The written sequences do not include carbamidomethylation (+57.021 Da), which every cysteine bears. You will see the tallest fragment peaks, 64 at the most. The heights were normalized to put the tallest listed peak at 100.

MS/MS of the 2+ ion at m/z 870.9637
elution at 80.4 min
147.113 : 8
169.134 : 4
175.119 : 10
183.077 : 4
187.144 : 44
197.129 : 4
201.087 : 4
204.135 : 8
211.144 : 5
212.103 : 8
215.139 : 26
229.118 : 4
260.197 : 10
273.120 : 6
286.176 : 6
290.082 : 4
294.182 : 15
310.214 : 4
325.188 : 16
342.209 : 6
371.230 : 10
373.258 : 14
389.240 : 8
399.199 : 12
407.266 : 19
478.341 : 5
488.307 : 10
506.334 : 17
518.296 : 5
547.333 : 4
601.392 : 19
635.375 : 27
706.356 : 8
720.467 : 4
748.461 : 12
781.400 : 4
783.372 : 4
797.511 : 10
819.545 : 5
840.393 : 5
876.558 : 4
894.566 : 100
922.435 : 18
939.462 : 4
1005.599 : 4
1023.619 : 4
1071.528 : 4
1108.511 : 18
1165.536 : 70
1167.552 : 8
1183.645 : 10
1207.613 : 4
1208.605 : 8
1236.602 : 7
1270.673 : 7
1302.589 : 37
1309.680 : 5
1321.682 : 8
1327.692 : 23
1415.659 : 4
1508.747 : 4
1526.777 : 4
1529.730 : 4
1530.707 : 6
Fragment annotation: {"y1": 147.113, "a2": 187.144, "b2-H2O": 197.129, "b2": 215.139, "int. VE": 229.118, "y2": 260.197, "int. QGS": 273.120, "b3": 286.176, "int. CE": 290.082, "int. PPV": 294.182, "int. PVL": 310.214, "y3-H2O": 371.230, "y3": 389.240, "int. PPVL": 407.266, "y4": 488.307, "int. PPVLV": 506.334, "y5": 601.392, "int. PPVLVE": 635.375, "y7": 797.511, "y8-H2O": 876.558, "y8": 894.566, "y9-H2O": 1005.599, "y9": 1023.619, "y10": 1183.645, "b12-NH3": 1236.602, "y11": 1270.673, "y12-H2O": 1309.680, "y12": 1327.692, "y14": 1526.777}
Rank 1: TIAQGSCEPPVLVELK
ID confidence: near certain, 99%
Alternative assignments: nothing close
Modifications: only the fixed ones
Theoretical neutral mass: 1739.9128 Da
Mass error: +0.0 ppm
Matched intensity: 55%
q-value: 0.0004
Protein match: Cytosol aminopeptidase domain-containing protein (g.27273, A0A1B6GLC1)
Measured neutral mass: 1739.913 Da
Peptide ends: one end was not made by the enzyme

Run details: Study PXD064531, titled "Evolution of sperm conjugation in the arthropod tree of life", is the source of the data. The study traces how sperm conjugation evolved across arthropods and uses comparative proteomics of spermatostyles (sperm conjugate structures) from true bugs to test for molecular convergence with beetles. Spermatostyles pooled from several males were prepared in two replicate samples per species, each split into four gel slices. Conditions of this sample: organism: Cuerna striata; material: spermatostyles (pooled from several males); extract: SDS-PAGE gel slice, in-gel tryptic digest; fraction: gel slice 3. Cleavage enzyme: trypsin. The spectra were recorded on Orbitrap Fusion Lumos.